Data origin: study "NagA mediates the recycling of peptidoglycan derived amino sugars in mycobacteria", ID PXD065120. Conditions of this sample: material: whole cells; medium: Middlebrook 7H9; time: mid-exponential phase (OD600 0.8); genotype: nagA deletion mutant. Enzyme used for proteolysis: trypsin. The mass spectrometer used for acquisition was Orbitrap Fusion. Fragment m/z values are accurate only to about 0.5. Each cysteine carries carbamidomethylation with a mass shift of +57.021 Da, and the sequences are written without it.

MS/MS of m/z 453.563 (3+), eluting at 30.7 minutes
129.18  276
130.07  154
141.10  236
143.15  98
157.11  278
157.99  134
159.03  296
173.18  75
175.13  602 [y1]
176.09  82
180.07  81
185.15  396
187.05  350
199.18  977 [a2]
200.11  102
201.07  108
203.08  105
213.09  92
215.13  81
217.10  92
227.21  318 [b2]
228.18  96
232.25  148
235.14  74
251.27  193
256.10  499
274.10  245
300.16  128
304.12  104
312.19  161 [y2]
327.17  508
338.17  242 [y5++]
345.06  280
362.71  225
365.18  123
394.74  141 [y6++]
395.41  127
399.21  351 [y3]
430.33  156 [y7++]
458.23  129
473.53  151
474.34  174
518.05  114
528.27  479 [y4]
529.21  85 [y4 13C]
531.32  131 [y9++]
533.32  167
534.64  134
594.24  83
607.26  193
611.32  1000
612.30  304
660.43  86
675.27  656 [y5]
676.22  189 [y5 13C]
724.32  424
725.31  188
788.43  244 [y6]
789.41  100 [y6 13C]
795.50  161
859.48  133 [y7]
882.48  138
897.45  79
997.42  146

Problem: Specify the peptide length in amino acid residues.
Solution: A total of 12 residues.

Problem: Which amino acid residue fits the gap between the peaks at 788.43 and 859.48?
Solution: They sit 71.05 apart, and that matches alanine (A) (residue mass 71.04).

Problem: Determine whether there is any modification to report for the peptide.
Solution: Yes, namely oxidation on M8.

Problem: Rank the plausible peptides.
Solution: LLADSAIM(ox)ESHR
Estimated probability: 0.99

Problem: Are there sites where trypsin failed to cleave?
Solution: None were missed.

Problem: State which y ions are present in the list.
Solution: y1, y2, y3, y4, y5, y6, y7 and y9.

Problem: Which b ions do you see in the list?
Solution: b2.

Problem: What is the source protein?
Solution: Histidine ammonia-lyase (hutH, A0QRN7), residues 263 to 274.